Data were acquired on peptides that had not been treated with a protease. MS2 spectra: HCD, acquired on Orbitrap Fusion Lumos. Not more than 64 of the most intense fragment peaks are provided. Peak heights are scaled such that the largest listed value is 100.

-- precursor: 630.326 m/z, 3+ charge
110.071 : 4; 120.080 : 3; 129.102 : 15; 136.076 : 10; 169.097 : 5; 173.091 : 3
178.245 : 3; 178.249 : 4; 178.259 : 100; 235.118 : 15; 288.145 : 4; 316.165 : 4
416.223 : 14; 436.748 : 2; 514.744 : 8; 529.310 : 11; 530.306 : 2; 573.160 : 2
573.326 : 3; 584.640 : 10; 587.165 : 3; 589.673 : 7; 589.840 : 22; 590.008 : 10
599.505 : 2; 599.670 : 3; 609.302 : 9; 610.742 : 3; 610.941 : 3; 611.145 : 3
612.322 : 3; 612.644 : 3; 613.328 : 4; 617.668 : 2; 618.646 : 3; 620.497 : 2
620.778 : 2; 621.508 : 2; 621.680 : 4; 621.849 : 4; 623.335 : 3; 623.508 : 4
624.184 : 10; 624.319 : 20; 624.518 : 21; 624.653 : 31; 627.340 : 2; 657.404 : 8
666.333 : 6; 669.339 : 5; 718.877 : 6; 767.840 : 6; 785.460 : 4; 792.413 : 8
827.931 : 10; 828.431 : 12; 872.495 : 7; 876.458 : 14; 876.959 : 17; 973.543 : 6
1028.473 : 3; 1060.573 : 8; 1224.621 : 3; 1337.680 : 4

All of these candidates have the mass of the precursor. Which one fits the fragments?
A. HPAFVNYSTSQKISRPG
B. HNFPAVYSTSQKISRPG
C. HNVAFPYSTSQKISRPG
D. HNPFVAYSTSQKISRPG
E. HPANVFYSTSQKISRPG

Best fit: A
b and y ions matched to peaks: 18 for A, 12 for B, 12 for C, 12 for D and 15 for E.

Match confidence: near certain, 99%
Explained peaks:
- Imm-H, 110.071
- Imm-F, 120.080
- Imm-Y, 136.076
- y2, 173.091
- b2, 235.118
- b3-18, 288.145
- int(PAF), 316.165
- y4, 416.223
- y8(2+), 436.748
- y5, 529.310
- y16(3+), 584.640
- y11(2+), 612.322
- precursor-18(3+), 624.319
- precursor-17(3+), 624.653
- y6, 657.404
- b6, 666.333
- y12(2+), 669.339
- y13(2+), 718.877
- y7, 785.460
- y14(2+), 792.413
- y15(2+), 827.931
- y15(2+) iso1, 828.431
- y8, 872.495
- y16(2+), 876.458
- y16(2+) iso1, 876.959
- y9, 973.543
- y10, 1060.573
- y12, 1337.680